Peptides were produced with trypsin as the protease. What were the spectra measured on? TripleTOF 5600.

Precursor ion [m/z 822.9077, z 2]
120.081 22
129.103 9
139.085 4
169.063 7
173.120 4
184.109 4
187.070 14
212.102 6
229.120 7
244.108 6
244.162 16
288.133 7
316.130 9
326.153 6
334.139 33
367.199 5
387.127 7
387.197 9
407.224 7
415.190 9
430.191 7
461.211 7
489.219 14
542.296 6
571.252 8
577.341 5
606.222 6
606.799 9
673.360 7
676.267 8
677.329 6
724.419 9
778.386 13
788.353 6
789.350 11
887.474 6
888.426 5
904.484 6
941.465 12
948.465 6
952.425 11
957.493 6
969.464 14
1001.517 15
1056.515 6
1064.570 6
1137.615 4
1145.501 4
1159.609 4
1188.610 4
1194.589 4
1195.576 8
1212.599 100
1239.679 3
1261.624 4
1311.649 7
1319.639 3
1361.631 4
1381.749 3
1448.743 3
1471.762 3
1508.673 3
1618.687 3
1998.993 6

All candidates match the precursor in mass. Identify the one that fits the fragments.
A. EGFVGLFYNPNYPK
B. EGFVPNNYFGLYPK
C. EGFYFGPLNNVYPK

The answer is B. Tally of matched b and y ions: 7 for A, 10 for B and 5 for C.

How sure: very high, 99%
Fragment assignments: 244.162: y2, 407.224: y3, 577.341: y5, 887.474: y7, 1001.517: y8, 1212.599: y10, 606.799: y10^2, 1311.649: y11, 187.070: b2, 334.139: b3, 1195.576: y10-NH3, 169.063: b2-H2O, 316.130: b3-H2O, 415.190: b4-H2O, 212.102: int. PN, 120.081: F immonium